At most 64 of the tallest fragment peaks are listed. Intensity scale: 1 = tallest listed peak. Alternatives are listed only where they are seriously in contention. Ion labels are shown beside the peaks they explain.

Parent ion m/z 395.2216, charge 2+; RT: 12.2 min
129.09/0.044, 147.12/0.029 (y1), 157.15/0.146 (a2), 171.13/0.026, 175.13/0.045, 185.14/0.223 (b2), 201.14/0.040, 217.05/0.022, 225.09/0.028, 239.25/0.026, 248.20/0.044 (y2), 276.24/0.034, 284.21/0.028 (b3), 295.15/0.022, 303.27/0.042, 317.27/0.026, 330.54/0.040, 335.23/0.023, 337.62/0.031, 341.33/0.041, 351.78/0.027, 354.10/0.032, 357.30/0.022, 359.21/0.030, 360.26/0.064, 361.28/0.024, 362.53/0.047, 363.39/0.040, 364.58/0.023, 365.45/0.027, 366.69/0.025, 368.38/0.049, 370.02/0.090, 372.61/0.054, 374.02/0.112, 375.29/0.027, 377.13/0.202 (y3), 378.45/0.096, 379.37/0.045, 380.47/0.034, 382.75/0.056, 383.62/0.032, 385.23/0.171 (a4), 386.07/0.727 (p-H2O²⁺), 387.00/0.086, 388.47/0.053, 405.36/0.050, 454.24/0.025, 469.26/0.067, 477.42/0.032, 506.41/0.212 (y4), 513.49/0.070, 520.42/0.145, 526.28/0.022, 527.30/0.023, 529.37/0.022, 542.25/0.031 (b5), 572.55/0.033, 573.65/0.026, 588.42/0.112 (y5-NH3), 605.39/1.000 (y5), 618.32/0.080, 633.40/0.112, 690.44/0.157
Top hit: ALVEETK (confidence 0.65) / LAVEETK (confidence 0.35)
More than one sequence is compatible with the scan.
Neutral mass: 788.429 Da

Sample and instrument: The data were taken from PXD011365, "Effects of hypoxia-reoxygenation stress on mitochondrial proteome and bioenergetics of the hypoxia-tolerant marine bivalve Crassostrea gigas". Organism(s): Magallana gigas. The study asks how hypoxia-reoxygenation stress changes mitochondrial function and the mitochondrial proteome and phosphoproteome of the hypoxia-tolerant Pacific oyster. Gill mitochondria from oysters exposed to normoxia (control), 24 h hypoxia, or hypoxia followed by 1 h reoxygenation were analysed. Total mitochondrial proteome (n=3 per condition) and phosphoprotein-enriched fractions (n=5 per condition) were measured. Recorded for this sample: material: gill mitochondria. Proteolysis was carried out with trypsin. Fragmented by CID. Fragment tolerance: 0.5 m/z.